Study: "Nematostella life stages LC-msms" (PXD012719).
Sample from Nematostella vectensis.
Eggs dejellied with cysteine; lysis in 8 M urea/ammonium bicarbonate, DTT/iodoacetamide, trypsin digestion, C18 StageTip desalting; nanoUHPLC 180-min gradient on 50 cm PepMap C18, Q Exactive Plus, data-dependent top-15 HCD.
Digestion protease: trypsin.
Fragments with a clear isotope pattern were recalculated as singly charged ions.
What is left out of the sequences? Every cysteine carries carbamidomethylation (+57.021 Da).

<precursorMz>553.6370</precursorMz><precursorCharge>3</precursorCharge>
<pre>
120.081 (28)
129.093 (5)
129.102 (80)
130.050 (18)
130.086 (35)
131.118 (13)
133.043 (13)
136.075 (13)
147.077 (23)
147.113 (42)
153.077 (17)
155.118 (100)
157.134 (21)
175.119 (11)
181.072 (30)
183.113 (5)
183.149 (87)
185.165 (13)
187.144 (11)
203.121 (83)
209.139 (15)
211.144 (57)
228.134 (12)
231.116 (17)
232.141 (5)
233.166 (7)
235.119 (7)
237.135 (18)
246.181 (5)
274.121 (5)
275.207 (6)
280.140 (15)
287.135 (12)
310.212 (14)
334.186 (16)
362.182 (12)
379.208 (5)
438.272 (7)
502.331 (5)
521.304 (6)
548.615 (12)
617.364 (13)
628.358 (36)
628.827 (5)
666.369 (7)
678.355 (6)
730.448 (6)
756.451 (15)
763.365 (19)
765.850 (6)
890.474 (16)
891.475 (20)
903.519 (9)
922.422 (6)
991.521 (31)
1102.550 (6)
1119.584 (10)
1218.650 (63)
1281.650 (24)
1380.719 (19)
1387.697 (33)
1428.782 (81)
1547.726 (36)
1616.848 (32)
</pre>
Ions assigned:
147.113  y1+
275.207  y2+
502.331  y4+
617.364  y5+
730.448  y6+
890.474  y7+
991.521  y8+
1119.584  y9+
1218.650  y10+
666.369  y11++
1428.782  y12+
231.116  b2+
129.102  y1-H2O+
130.086  y1-NH3+
1102.550  y9-NH3+
203.121  a2+
310.212  int(PIV)
438.272  int(PIVQ)
133.043  imm C(cam)
Sequence: VMPIVQTCLDNIKK (99%)
Species: Nematostella vectensis
Neutral mass: 1657.889 Da